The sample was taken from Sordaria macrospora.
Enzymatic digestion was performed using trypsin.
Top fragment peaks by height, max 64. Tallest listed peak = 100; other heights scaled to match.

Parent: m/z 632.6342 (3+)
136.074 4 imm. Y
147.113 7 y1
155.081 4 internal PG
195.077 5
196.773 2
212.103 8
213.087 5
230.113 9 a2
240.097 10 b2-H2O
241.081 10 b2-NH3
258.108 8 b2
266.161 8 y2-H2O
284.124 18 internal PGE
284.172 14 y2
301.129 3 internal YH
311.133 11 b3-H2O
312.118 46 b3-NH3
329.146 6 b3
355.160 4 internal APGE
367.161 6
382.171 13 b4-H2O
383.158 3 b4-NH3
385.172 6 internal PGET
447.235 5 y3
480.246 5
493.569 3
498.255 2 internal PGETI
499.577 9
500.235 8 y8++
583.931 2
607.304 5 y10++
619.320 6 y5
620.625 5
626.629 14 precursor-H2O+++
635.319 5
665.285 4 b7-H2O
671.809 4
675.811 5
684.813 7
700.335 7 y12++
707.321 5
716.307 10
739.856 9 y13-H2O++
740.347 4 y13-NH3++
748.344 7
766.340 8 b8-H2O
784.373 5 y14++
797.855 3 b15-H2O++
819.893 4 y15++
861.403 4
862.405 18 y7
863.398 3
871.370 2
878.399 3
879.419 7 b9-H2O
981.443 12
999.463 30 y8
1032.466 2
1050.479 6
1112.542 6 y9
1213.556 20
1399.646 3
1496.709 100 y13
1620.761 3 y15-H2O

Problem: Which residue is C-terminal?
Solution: Lysine, written K.

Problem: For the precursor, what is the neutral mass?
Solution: 1894.881 Da [(m/z − 1.00728) × 3].

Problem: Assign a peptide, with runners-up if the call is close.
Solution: {"QEAAPGETIHNETAYHK": 0.99}

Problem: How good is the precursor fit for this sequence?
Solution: Calc. m/z 632.6343, error -0.1 ppm.